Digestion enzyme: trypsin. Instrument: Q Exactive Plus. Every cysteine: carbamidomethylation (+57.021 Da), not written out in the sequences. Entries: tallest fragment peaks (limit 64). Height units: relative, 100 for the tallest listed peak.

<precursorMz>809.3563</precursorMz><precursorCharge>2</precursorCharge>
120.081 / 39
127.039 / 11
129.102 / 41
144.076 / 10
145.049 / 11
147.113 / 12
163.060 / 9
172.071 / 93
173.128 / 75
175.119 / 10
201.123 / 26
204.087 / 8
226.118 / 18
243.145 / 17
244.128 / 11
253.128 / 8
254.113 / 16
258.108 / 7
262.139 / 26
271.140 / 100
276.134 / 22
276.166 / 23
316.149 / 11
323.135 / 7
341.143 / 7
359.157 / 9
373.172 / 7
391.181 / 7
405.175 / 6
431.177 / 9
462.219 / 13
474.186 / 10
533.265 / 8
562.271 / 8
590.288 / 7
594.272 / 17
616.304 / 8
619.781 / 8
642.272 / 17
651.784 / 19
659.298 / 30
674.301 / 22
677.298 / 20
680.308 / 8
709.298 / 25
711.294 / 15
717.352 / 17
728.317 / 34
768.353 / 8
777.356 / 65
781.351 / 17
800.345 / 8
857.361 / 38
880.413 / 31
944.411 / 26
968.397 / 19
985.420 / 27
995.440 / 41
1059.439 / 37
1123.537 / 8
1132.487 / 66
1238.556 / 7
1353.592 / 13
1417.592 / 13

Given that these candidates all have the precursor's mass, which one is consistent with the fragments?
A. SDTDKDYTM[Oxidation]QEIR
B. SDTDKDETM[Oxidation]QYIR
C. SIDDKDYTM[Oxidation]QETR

C, peptide SIDDKDYTM[Oxidation]QETR. Matched b and y ions stand at 1 for A, 1 for B and 16 for C.

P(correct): 0.99
Interpreted peaks:
173.128  a2
777.356  precursor-CH4SO 2+
995.440  y8-CH4SO
1059.439  y8
880.413  y7-CH4SO
944.411  y7
201.123  b2
709.298  y11 2+
276.166  y2
674.301  b6
677.298  y11-CH4SO 2+
651.784  y10 2+
781.351  y6
594.272  y9 2+
717.352  y6-CH4SO
1417.592  y11
1353.592  y11-CH4SO
316.149  b3
474.186  int DDKD
175.119  y1
431.177  b4
359.157  int DDK
800.345  precursor-H2O 2+
562.271  y9-CH4SO 2+
616.304  y5-CH4SO
680.308  y5
1123.537  y9-CH4SO
533.265  y4
1238.556  y10-CH4SO
391.181  y6 2+